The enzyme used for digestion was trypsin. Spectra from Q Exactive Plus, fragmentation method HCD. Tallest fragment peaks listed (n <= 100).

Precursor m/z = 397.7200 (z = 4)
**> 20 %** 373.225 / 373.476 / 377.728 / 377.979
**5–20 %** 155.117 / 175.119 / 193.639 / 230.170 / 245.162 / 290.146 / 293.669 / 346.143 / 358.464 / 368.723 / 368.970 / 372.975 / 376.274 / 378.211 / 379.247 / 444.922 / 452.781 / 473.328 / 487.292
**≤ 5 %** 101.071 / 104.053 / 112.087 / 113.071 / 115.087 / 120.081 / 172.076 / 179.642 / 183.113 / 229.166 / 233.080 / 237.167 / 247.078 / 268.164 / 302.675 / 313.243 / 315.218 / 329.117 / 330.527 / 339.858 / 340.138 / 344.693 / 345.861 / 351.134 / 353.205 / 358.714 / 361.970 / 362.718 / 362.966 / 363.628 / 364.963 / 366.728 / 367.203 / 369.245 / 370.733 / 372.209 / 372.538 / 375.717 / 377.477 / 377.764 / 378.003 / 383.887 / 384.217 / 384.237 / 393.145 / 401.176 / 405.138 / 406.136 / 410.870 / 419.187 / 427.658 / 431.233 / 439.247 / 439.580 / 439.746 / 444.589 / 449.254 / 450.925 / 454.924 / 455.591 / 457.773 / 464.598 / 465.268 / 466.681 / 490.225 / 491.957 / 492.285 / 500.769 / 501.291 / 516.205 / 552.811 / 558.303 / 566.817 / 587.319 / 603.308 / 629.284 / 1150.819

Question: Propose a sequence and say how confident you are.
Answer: [TMT6plex]-RMS[Phospho]FQRPK[TMT6plex] (almost certain)

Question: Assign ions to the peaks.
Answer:
m/z 101.071: imm Q
m/z 104.053: imm M
m/z 112.087: imm R-NH3
m/z 120.081: imm F
m/z 193.639: b1²⁺
m/z 230.170: tag ion
m/z 237.167: y2²⁺
m/z 293.669: b3-H3PO4²⁺
m/z 315.218: y3²⁺
m/z 367.203: b4-H3PO4²⁺
m/z 370.733: y4-NH3²⁺
m/z 373.225: prec-H3PO4⁴⁺
m/z 373.476: prec-H3PO4⁴⁺ isotope
m/z 376.274: y1
m/z 379.247: y4²⁺
m/z 431.233: b5-H3PO4²⁺
m/z 452.781: y5²⁺
m/z 473.328: y2
m/z 487.292: y6-H3PO4²⁺
m/z 552.811: y7-H3PO4²⁺

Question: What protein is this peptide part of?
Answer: Oxidation resistance protein 1 (oxr1a, A0A8M9PD70), residues 88 to 95.

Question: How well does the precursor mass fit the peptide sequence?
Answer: Theoretical m/z = 397.7203, thus error = -0.8 ppm.